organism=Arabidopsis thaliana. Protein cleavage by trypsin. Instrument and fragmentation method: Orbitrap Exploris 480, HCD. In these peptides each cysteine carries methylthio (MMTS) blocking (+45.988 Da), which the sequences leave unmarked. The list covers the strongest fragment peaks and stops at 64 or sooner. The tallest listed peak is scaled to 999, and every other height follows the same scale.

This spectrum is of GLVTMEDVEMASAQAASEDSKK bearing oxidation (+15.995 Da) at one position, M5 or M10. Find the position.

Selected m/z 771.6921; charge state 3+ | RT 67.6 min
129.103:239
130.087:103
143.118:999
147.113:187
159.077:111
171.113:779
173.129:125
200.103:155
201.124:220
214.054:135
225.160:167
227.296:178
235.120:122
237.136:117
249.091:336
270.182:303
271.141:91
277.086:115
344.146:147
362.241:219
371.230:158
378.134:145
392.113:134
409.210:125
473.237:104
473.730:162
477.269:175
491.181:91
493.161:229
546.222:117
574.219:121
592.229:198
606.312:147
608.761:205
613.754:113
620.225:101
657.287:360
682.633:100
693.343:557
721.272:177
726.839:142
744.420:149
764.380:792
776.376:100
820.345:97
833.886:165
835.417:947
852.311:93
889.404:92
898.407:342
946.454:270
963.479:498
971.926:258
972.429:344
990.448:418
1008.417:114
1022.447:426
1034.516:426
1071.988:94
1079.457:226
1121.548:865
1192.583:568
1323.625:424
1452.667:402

M5 is the modified position, so the peptide reads GLVTM[+15.9949]EDVEMASAQAASEDSKK. The evidence from b9 at 990.448, y13 at 1323.625 and y14 at 1452.667 fits M5 and not M10.

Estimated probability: 0.99
Annotation: 147.11 = y1, 362.24 = y3, 477.27 = y4, 606.31 = y5, 693.34 = y6, 764.38 = y7, 835.42 = y8, 963.48 = y9, 1034.52 = y10, 1121.55 = y11, 1192.58 = y12, 1323.63 = y13, 1452.67 = y14, 726.84 = y14(2+), 776.38 = y15(2+), 833.89 = y16(2+), 898.41 = y17(2+), 971.93 = y18(2+), 1022.45 = y19(2+), 1071.99 = y20(2+), 171.11 = b2, 270.18 = b3, 371.23 = b4, 990.45 = b9, 129.10 = y1-18, 130.09 = y1-17, 409.21 = y8-18(2+), 946.45 = y9-17, 473.24 = y9-18(2+), 473.73 = y9-17(2+), 889.40 = y17-18(2+), 972.43 = b9-18, 143.12 = a2, 159.08 = internal AS, 173.13 = internal VT-28, 200.10 = internal AQ, 201.12 = internal VT, 249.09 = internal TM[+15.9949], 271.14 = internal AQA, 277.09 = internal M[+15.9949]E, 344.15 = internal EDV, 378.13 = internal TM[+15.9949]E, 392.11 = internal M[+15.9949]ED, 491.18 = internal M[+15.9949]EDV, 493.16 = internal TM[+15.9949]ED